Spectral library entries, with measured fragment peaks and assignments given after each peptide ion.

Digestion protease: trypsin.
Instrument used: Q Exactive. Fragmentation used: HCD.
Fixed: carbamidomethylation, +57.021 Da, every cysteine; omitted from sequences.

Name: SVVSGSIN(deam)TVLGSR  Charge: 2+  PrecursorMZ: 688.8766
110.0720:7,
120.0810:11,
129.1029:44,
136.0761:25,
147.1129:11,
159.1131:81 a2,
173.1300:24 internal SI-CO,
175.1194:11 y1,
178.0542:12,
183.1137:8 internal SI-H2O,
187.1081:100 b2,
201.1236:29 internal SI,
228.1338:8,
238.1203:9,
286.1786:13 b3,
290.0825:9,
299.1706:8,
319.1729:8 y3,
383.2289:13,
401.2401:40,
452.9940:14,
453.9920:32,
548.2657:9,
632.3718:40 y6,
667.7858:11,
670.3571:22,
671.3719:48,
747.4017:71 y7,
860.4788:10 y8,
947.4901:9,
998.4821:10,
1004.5287:34 y10,
1091.5500:39 y11,
1092.5677:26,
1190.6241:10 y12
Match confidence: secure, 99%